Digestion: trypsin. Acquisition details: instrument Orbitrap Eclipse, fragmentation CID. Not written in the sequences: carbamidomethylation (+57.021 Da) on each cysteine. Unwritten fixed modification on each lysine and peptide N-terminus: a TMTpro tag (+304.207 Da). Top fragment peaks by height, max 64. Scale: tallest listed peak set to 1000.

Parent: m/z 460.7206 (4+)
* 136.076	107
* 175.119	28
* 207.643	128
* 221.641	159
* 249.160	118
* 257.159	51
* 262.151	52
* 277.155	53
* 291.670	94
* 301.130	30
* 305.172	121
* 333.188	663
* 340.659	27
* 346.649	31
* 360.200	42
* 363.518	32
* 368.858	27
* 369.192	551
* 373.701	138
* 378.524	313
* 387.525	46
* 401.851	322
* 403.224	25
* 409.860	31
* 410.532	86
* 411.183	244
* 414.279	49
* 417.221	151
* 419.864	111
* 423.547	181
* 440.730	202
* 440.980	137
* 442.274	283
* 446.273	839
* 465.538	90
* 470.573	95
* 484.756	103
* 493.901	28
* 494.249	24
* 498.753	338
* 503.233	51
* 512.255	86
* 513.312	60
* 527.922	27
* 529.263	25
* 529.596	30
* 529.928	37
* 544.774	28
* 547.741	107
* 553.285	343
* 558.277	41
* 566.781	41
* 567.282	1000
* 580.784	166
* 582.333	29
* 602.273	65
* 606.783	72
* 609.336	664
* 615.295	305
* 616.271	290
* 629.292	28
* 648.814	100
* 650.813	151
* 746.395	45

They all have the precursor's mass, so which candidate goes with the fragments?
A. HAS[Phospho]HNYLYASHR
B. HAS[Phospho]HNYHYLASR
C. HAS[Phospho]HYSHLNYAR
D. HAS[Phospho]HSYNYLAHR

B

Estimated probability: 0.99
Peak assignments: 136.08 = imm. Y, 175.12 = y1, 221.64 = b1(2+), 249.16 = internal YL-CO, 257.16 = b2(2+), 262.15 = y2, 277.16 = internal YL, 291.67 = b3-H3PO4(2+), 301.13 = internal YH, 305.17 = y5(2+), 333.19 = y3, 340.66 = b3(2+), 360.20 = b4-H3PO4(2+), 373.70 = y6(2+), 387.53 = y9(3+), 411.18 = b7(3+), 414.28 = a1, 417.22 = b5-H3PO4(2+), 442.27 = b1, 446.27 = y4, 465.54 = b8(3+), 498.75 = b6-H3PO4(2+), 503.23 = b9(3+), 512.26 = y8(2+), 513.31 = b2, 547.74 = b6(2+), 567.28 = b7-H3PO4(2+), 580.78 = y9(2+), 582.33 = b3-H3PO4, 609.34 = y5, 615.30 = y10-H3PO4(2+), 616.27 = b7(2+), 648.81 = b8-H3PO4(2+), 650.81 = y11-H3PO4(2+), 746.40 = y6